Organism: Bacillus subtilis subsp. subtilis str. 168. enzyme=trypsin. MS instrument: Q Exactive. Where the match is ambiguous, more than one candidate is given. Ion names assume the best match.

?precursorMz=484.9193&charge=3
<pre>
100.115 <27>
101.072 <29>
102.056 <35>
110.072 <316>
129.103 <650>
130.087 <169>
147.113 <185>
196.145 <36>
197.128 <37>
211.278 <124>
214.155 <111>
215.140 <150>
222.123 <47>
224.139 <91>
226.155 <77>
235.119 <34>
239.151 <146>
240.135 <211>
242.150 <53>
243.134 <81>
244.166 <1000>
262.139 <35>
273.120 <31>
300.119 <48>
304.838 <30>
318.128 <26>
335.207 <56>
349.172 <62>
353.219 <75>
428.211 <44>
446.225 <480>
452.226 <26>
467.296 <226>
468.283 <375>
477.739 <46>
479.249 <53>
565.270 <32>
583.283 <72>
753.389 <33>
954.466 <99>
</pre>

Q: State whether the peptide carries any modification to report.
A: No, none.

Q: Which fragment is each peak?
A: {"147.113": "y1+", "262.139": "y2+", "349.172": "y3+", "446.225": "y4+", "583.283": "y5+", "954.466": "y9+", "477.739": "y9++", "129.103": "y1-H2O+", "130.087": "y1-NH3+", "428.211": "y4-H2O+", "565.270": "y5-H2O+", "239.151": "b2-H2O+", "240.135": "b2-NH3+", "353.219": "b3-NH3+", "753.389": "b7-H2O+", "101.072": "a1+", "479.249": "precursor-NH3+++", "273.120": "internal SGQ", "300.119": "internal PSD", "102.056": "imm(E)", "110.072": "imm(H)"}

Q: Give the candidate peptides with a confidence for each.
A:
1) QKLESGQVHPSDK: 0.99

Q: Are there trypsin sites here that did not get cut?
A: Yes, 1: after K2.

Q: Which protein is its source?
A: tRNA-2-methylthio-N(6)-dimethylallyladenosine synthase (miaB, O31778), residues 5 to 17.